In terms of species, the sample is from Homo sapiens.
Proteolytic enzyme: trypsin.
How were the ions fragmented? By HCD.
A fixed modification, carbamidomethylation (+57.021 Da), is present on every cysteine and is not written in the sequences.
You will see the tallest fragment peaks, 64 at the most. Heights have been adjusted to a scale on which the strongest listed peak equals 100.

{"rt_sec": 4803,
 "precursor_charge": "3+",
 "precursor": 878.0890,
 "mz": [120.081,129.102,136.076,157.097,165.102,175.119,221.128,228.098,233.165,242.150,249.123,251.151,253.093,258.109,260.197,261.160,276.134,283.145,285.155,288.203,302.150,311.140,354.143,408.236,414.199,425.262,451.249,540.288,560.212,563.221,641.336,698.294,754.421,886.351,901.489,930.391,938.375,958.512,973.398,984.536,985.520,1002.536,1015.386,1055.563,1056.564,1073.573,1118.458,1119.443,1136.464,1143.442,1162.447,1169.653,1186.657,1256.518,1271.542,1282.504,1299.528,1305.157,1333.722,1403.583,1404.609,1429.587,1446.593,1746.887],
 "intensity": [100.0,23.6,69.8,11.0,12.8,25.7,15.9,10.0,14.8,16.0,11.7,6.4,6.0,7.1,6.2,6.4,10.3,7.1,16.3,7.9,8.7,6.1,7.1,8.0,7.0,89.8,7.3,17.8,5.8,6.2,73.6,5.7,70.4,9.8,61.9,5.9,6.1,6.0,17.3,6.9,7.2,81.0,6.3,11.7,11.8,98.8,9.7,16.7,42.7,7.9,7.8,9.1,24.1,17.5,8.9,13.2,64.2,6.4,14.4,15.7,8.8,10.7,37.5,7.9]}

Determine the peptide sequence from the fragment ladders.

The precursor at m/z 878.0890 with charge 3+ has a neutral mass of 2631.245 Da.

y series from the C-terminal end, starting value H2O + H+ (19.018):
y1 175.119: +156.101 = R
y2 288.203: +113.084 = L/I
y3 425.262: +137.059 = H
y4 540.288: +115.026 = D
y5 641.336: +101.048 = T
y6 754.421: +113.085 = L/I
y7 901.489: +147.068 = F
y8 1002.536: +101.047 = T
y9 1073.573: +71.037 = A
y10 1186.657: +113.084 = L/I
y11 1333.722: +147.065 = F
y? 1746.887: +413.165 = a gap, not read here
Step from the last y ion to MH+: 885.37 = a gap, not read here

Beginning at a proton (1.007), read the b ions from the N-terminus:
b? 157.097: +156.090 = possibly R, or G + V
b? 285.155: +128.058 = Q
b? 414.199: +129.044 = E
b? 973.398: +559.199 = a gap, not read here
b? 1136.464: +163.066 = Y
b? 1299.528: +163.064 = Y
b? 1446.593: +147.065 = F

Across the two ladders, b 414.199 to the complement of y 1746.887: 472.17 = a gap, not read here
Across the two ladders, b 973.398 to the complement of y 1746.887: 87.03 = S

Together the steps give {156.090}QE{472.17}SYYFLATFLTDHLR, with each open stretch written as its mass. Any L could be I.

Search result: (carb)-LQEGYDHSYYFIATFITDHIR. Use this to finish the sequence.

156.090 Da is (carb)-L, whose residues add up to 156.090.
472.17 Da is GYDH, whose residues add up to 472.171.
Its calculated mass is 2631.239 Da, and the precursor gives 2631.245.

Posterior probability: 0.99
Explained peaks: 175.119 y1+ | 288.203 y2+ | 425.262 y3+ | 540.288 y4+ | 641.336 y5+ | 754.421 y6+ | 901.489 y7+ | 451.249 y7++ | 1002.536 y8+ | 1073.573 y9+ | 1186.657 y10+ | 1333.722 y11+ | 1746.887 y14+ | 157.097 b1+ | 285.155 b2+ | 414.199 b3+ | 973.398 b8+ | 1136.464 b9+ | 1299.528 b10+ | 1446.593 b11+ | 408.236 y3-NH3+ | 1055.563 y9-H2O+ | 1118.458 b9-H2O+ | 1119.443 b9-NH3+ | 1282.504 b10-NH3+ | 129.102 a1+ | 221.128 internal TF-CO | 233.165 internal FI-CO | 249.123 internal TF | 251.151 internal HI | 253.093 internal DH | 258.109 internal QE | 261.160 internal FI | 283.145 internal YF-CO | 311.140 internal YF | 354.143 internal TDH | 120.081 immonium F | 136.076 immonium Y | 1056.564 y9-H2O+ isotope